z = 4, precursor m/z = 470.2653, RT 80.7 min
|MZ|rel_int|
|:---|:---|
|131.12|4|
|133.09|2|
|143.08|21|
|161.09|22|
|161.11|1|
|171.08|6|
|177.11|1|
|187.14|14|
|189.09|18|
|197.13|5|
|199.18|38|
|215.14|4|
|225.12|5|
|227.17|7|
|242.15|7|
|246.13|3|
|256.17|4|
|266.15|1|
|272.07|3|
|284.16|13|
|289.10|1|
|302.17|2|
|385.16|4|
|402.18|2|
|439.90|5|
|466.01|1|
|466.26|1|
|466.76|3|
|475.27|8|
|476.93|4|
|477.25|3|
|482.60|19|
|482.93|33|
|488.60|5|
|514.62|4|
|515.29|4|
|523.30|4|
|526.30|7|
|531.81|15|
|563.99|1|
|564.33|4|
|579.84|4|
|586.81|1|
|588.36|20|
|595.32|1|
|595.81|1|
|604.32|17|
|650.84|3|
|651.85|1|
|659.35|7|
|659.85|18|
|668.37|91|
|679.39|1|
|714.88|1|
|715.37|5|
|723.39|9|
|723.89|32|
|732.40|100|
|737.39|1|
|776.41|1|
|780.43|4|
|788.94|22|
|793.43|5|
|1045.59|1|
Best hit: STLIQC(cam)LIRNFTRQK
Certainty: almost certain
Monoisotopic mass: 1877.0305 Da
Mass error: +0.8 ppm
Taxon: Homo sapiens
Measured neutral mass: 1877.032 Da
Ions assigned:
a2: 161.09
b2-H2O: 171.08
internal TL-CO: 187.14
b2: 189.09
internal TL-H2O: 197.13
internal LI-CO: 199.18
internal TL: 215.14
internal LI: 227.17
internal IQ: 242.15
b3-H2O: 284.16
internal QC(cam): 289.10
b3: 302.17
internal IQC(cam): 402.18
prec-NH3^4: 466.01
y7-H2O^2: 466.26
y7-NH3^2: 466.76
y7^2: 475.27
y11^3: 488.60
y4-NH3: 515.29
y8-NH3^2: 523.30
y12^3: 526.30
y8^2: 531.81
y13^3: 563.99
y9-NH3^2: 579.84
y9^2: 588.36
y10-NH3^2: 659.85
y10^2: 668.37
y5: 679.39
b12-H2O^2: 715.37
y11-H2O^2: 723.39
y11-NH3^2: 723.89
y11^2: 732.40
y6-NH3: 776.41
y12-NH3^2: 780.43
y12^2: 788.94
y6: 793.43
y8-NH3: 1045.59

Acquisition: The sample was taken from Homo sapiens. Experimental condition: strain: U2OS; treatment: hydroxyurea; time: 24 h; extract: His10-SUMO-2 conjugate purification (denaturing). Proteolytic enzyme: trypsin. Fragmentation type: HCD.